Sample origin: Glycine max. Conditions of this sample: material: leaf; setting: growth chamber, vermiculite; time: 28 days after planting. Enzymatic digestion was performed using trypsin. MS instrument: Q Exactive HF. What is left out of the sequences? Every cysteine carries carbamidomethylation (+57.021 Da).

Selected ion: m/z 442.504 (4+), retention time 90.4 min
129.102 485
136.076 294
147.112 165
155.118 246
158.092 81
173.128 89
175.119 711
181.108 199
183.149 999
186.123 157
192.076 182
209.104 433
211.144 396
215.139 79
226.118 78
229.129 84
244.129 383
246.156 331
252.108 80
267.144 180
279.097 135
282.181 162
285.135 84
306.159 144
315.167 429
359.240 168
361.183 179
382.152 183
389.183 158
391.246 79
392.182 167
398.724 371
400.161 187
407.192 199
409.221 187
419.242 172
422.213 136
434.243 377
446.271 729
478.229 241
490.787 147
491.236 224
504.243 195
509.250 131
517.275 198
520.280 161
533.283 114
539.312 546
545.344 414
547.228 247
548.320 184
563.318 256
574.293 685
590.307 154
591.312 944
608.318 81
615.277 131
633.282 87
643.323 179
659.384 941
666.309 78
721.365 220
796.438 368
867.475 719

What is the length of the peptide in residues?
16 amino acid residues.

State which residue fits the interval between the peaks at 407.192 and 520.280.
They sit 113.088 apart, and that matches leucine or isoleucine (L/I) (residue mass 113.084).

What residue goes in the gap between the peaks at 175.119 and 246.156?
The residue mass of alanine (A) is 71.037, which matches the gap of 71.037.

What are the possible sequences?
1. KDYLAVPIAHNVSLAR (confident)

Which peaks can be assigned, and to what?
175.119 [y1]; 246.156 [y2]; 359.240 [y3]; 446.271 [y4]; 545.344 [y5]; 659.384 [y6]; 796.438 [y7]; 398.724 [y7^2+]; 867.475 [y8]; 434.243 [y8^2+]; 490.787 [y9^2+]; 539.312 [y10^2+]; 244.129 [b2]; 407.192 [b3]; 520.280 [b4]; 591.312 [b5]; 158.092 [y1-NH3]; 229.129 [y2-NH3]; 226.118 [b2-H2O]; 389.183 [b3-H2O]; 574.293 [b5-NH3]; 563.318 [a5]; 181.108 [int(AH-CO)]; 183.149 [int(PI-CO)]; 209.104 [int(AH)]; 211.144 [int(PI)]; 252.108 [int(HN)]; 279.097 [int(DY)]; 282.181 [int(PIA)]; 392.182 [int(DYL)]; 419.242 [int(PIAH)]; 422.213 [int(AHNV)]; 533.283 [int(PIAHN)]; 136.076 [immonium Y]

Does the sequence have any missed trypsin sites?
1 left uncut: after K1.

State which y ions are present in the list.
y1, y2, y3, y4, y5, y6, y7, y8, y9 and y10.

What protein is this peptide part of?
Ferritin (LOC100778273, I1JL80), residues 72 to 87; it is shared, with other genes numbering 6.

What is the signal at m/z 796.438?
m/z 796.438 is due to y7, that is, the last 7 residues (HNVSLAR), charge 1+.